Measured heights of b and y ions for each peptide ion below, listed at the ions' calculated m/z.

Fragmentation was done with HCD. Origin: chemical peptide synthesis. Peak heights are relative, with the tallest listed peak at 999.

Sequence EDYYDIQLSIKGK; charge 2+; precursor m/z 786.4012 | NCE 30
-----
[147.113,130] <y1>
[245.077,559] <b2>
[332.229,320] <y3>
[408.140,340] <b3>
[443.790,40] <y8(2+)>
[445.313,130] <y4>
[501.303,40] <y9(2+)>
[532.345,390] <y5>
[571.203,40] <b4>
[582.835,150] <y10(2+)>
[645.429,350] <y6>
[664.366,380] <y11(2+)>
[686.230,140] <b5>
[721.880,110] <y12(2+)>
[773.488,559] <y7>
[799.314,50] <b6>
[886.572,490] <y8>
[927.373,40] <b7>
[1001.599,999] <y9>
[1040.457,20] <b8>
[1164.662,559] <y10>
[1327.726,110] <y11>
-----

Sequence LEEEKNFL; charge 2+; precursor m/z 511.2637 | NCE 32
-----
[132.102,320] <y1>
[243.134,999] <b2>
[279.170,130] <y2>
[372.177,130] <b3>
[393.213,50] <y3>
[521.308,360] <y4>
[629.314,60] <b5>
[650.351,250] <y5>
[743.357,270] <b6>
[779.393,609] <y6>
[890.425,310] <b7>
[908.436,340] <y7>
-----

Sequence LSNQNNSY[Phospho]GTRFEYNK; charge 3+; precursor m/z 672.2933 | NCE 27
-----
[147.113,70] <y1>
[201.123,180] <b2>
[261.156,60] <y2>
[315.166,40] <b3>
[424.219,80] <y3>
[443.225,90] <b4>
[507.754,90] <y8(2+)>
[553.262,10] <y4>
[557.268,30] <b5>
[629.269,200] <y9(2+)>
[672.785,350] <y10(2+)>
[700.330,40] <y5>
[729.806,420] <y11(2+)>
[786.828,999] <y12(2+)>
[796.331,20] <b13(2+)>
[850.857,180] <y13(2+)>
[877.862,20] <b14(2+)>
[907.878,819] <y14(2+)>
[934.884,70] <b15(2+)>
[951.394,949] <y15(2+)>
[1014.500,30] <y8>
[1257.530,10] <y9>
-----

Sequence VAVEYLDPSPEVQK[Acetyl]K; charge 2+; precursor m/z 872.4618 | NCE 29
-----
[147.113,20] <y1>
[171.113,170] <b2>
[270.181,110] <b3>
[317.218,60] <y2>
[399.224,110] <b4>
[445.277,70] <y3>
[477.766,30] <y8(2+)>
[535.280,20] <y9(2+)>
[544.345,60] <y4>
[562.287,100] <b5>
[675.371,40] <b6>
[770.441,200] <y6>
[790.398,80] <b7>
[857.473,50] <y7>
[954.525,999] <y8>
[1069.552,350] <y9>
[1182.636,190] <y10>
[1345.700,130] <y11>
[1474.742,50] <y12>
-----